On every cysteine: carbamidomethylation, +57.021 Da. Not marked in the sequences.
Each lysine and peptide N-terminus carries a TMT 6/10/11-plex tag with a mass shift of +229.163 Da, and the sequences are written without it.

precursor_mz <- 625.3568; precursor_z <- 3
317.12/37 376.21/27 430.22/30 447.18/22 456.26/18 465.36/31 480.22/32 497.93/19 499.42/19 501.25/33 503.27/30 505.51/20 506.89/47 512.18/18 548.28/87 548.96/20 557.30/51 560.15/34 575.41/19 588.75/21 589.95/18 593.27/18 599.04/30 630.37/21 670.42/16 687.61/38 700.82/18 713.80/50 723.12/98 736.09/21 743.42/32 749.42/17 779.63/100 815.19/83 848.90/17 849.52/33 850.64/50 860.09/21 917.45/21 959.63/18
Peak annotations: {"y3 +AAR": 317.12, "y4 +L": 430.22, "y5 +A": 501.25, "y6 +E": 630.37, "y7 +L": 743.42, "b5": 670.42, "b8++ +SAT": 465.36, "b12++": 687.61, "b14++ +AL": 779.63, "b15++ +A": 815.19, "b16++ +A": 850.64, "b8-H2O++": 456.26, "b9-H2O++": 506.89, "b10-H2O++": 557.30, "b13-H2O++": 713.80, "b13++ or y15++": 723.12}
Peptide matches:
1. QAGLASATTTLEALAAR, 0.99
Precursor mass error: +0.7 ppm | Intensity explained: 55% | Bond coverage: 9 of 16 | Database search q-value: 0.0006 | Protein match: Damage-control phosphatase ARMT1-like metal-binding domain-containing protein (PCAL00307_LOCUS6745, A0A7S4E5W3) | Residues: 421-437 | Protein's organism: Pelagomonas calceolata | Residues the ladder does not order: Q1-A5, S6-T8

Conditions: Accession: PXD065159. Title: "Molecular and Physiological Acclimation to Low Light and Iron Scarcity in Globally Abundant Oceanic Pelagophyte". The material is from Pelagomonas calceolata. The study examines how the marine pelagophyte Pelagomonas calceolata acclimates to combined iron and light limitation. Cultures grown at high or low light and iron replete, deplete, or iron-resupplied were sampled at day and night for TMT-labelled proteomics, pooled into five TMT 10-plex sets with internal reference channels and fractionated by high-pH chromatography. Conditions of this sample: strain: CCMP1756; material: cells; medium: Aquil synthetic seawater; mixed conditions: iron replete, deplete and resupply at high and low light, day and night, plus pooled reference; fraction: 4. Digested with trypsin. Instrument: LTQ Orbitrap Velos; fragmentation: CID. Fragment m/z values are accurate only to about 0.5.